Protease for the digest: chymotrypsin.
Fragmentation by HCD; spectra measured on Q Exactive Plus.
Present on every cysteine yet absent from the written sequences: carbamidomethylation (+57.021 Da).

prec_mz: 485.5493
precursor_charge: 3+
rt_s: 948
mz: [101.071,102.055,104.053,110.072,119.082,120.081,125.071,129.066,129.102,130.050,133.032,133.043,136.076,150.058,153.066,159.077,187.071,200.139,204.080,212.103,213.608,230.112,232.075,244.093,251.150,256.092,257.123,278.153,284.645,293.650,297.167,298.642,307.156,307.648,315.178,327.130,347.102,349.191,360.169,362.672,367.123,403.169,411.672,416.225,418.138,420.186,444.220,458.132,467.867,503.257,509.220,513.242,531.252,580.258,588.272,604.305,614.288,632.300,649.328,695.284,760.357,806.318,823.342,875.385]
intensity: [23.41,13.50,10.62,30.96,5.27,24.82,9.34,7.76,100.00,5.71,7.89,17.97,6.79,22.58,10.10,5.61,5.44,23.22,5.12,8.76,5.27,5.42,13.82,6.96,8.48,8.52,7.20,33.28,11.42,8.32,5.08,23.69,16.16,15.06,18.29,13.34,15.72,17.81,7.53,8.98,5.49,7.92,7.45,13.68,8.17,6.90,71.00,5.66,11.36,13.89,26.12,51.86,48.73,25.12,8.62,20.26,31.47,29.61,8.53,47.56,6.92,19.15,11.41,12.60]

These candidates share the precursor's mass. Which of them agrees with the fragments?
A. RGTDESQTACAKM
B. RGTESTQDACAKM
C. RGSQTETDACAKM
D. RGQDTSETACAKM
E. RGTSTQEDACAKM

Answer: B, RGTESTQDACAKM.

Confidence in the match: confident, 99%
Ion assignments: 101.071 imm Q | 102.055 imm E | 104.053 imm M | 133.043 imm C(cam) | 150.058 y1 | 159.077 int(GT) | 187.071 int(DA) | 200.139 int(AK) | 204.080 int(AC-CO) | 212.103 int(TQ-H2O) | 213.608 b4-H2O++ | 230.112 int(TQ) | 232.075 int(AC) | 244.093 int(QD) | 257.123 b5-H2O++ | 278.153 y2 | 297.167 b3-H2O | 307.648 b6-H2O++ | 315.178 b3 | 347.102 int(DAC) | 349.191 y3 | 360.169 int(CAK) | 403.169 y7-H2O++ | 416.225 a4 | 418.138 int(DACA) | 444.220 b4 | 503.257 a5 | 509.220 y4 | 513.242 b5-H2O | 531.252 b5 | 580.258 y5 | 604.305 a6 | 614.288 b6-H2O | 632.300 b6 | 695.284 y6 | 760.357 b7 | 806.318 y7-NH3 | 823.342 y7 | 875.385 b8